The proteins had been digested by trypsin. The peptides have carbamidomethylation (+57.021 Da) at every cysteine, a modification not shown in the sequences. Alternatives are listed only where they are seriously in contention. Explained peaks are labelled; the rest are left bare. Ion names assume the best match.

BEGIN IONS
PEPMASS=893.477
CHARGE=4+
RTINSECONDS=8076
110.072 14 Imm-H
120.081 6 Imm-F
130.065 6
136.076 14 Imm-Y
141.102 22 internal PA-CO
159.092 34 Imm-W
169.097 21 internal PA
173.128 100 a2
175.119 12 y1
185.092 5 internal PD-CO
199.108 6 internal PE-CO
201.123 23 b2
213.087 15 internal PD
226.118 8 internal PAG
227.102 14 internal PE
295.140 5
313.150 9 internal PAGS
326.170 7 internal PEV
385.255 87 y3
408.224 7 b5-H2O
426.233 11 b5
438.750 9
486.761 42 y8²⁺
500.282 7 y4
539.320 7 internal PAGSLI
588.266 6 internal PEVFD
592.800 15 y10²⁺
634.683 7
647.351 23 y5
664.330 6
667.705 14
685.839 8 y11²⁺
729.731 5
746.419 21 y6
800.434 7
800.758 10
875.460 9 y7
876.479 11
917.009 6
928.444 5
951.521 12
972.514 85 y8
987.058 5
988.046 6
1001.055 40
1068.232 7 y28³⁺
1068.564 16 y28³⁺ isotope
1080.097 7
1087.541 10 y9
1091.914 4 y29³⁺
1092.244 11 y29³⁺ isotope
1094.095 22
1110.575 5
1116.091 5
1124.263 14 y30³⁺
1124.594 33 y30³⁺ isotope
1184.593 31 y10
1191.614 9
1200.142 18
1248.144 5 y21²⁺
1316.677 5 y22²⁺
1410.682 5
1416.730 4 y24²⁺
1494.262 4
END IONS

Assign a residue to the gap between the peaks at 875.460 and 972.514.
gap=97.054; residue=proline (P); residue mass=97.053

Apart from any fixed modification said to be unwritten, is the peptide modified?
No reportable modification.

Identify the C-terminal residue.
R = arginine.

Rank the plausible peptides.
SLPAGSLISLHIYALHRNSAVWPDPEVFDPLR - 98%